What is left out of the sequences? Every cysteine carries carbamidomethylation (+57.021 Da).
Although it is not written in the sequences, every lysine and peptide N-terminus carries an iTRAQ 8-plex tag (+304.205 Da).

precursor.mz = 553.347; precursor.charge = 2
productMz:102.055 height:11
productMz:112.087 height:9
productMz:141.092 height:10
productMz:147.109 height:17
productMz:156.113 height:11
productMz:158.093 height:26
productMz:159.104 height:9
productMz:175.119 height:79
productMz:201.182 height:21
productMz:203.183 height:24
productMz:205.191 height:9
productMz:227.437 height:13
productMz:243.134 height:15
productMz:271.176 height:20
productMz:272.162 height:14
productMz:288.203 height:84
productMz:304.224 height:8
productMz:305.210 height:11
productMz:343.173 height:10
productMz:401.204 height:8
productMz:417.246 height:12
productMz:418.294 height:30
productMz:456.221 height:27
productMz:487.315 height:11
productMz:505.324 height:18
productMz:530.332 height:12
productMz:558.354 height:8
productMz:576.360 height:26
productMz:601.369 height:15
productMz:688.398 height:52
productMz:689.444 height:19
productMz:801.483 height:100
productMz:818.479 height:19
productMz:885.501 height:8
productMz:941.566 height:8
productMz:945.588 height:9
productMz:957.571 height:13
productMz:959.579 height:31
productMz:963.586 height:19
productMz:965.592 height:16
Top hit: LSALELR [50%] / LSAIEIR [50%]
Fragment ions (best match):
y1+: 175.119
y2+: 288.203
y3+: 417.246
y4+: 530.332
y5+: 601.369
y6+: 688.398
b1+: 418.294
b2+: 505.324
b3+: 576.360
b4+: 689.444
b5+: 818.479
y1-NH3+: 158.093
y2-NH3+: 271.176
b2-H2O+: 487.315
b3-H2O+: 558.354
int. LE: 243.134
int. SAL: 272.162
int. SALE: 401.204
immonium E: 102.055
immonium R-NH3: 112.087
cleaved tag: 305.210

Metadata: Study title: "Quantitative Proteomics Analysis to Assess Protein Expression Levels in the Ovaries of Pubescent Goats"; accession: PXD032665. The sample was obtained from Capra hircus. Experimental condition: strain: Anhui white goat; material: ovary; itraq mix: prepubertal and pubertal ovaries. Proteolysis: trypsin. Recorded on Q Exactive HF.